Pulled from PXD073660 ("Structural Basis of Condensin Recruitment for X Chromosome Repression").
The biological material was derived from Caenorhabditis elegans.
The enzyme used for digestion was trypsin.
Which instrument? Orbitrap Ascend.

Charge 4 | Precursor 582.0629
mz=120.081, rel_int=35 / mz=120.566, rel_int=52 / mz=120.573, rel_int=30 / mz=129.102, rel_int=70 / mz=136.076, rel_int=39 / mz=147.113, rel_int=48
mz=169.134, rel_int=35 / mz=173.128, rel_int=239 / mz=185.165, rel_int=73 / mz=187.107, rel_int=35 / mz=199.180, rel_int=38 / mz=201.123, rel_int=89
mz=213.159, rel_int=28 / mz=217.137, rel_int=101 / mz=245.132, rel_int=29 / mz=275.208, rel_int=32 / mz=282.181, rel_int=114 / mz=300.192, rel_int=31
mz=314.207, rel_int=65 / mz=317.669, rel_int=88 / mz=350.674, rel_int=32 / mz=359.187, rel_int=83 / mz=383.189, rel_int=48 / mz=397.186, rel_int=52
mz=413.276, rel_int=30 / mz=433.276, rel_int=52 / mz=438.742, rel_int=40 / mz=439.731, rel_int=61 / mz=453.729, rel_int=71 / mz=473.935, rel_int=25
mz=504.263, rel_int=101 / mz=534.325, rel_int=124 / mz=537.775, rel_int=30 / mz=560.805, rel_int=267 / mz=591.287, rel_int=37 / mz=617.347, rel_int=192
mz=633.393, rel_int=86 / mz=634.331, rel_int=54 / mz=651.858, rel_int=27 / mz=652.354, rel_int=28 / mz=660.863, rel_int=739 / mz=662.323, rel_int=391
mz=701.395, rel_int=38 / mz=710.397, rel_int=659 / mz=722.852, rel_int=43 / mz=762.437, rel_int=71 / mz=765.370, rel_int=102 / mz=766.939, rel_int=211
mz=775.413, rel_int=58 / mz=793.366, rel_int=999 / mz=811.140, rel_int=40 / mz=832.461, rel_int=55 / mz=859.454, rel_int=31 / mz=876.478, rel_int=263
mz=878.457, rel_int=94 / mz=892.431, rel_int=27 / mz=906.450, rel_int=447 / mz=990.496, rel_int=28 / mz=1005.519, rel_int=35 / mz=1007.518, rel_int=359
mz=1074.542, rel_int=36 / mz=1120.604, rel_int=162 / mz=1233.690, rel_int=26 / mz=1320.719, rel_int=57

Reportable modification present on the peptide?
Modifications to report: none.

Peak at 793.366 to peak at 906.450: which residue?
Spacing 113.084 -> leucine or isoleucine (L/I), residue mass 113.084.

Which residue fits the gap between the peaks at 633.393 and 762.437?
Observed 129.044, residue mass 129.043, matched to glutamate (E).

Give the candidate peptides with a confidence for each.
#1 GVRDYAMIVSLLMNEVTSAKK, probability 99%

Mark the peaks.
a2 at 129.102 | imm(Y) at 136.076 | y1 at 147.113 | int(SL-CO) at 173.128 | int(IV-CO) at 185.165 | int(VS) at 187.107 | int(SL) at 201.123 | int(IV) at 213.159 | int(MI-CO) at 217.137 | int(MI) at 245.132 | y2 at 275.208 | int(IVS-H2O) at 282.181 | int(IVS) at 300.192 | int(SLL) at 314.207 | b7 2+ at 397.186 | int(IVSL) at 413.276 | y4 at 433.276 | y8 2+ at 438.742 | b8 2+ at 453.729 | y13 3+ at 473.935 | y9 2+ at 504.263 | y5 at 534.325 | b10-H2O 2+ at 537.775 | y10 2+ at 560.805 | b5 at 591.287 | y11 2+ at 617.347 | y6 at 633.393 | a6 at 634.331 | y12-H2O 2+ at 651.858 | y12-NH3 2+ at 652.354 | y12 2+ at 660.863 | b6 at 662.323 | y13-H2O 2+ at 701.395 | y13 2+ at 710.397 | y7 at 762.437 | a7 at 765.370 | y14 2+ at 766.939 | b7 at 793.366 | y15 2+ at 832.461 | y8-NH3 at 859.454 | y8 at 876.478 | a8 at 878.457 | b8 at 906.450 | b18 2+ at 990.496 | b9 at 1005.519 | y9 at 1007.518 | b10-H2O at 1074.542 | y10 at 1120.604 | y11 at 1233.690 | y12 at 1320.719

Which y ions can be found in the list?
y1, y2, y4, y5, y6, y7, y8, y9, y10, y11, y12, y13, y14 and y15.

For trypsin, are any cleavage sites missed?
The enzyme failed to cut after R3 and K20, giving a count of 2.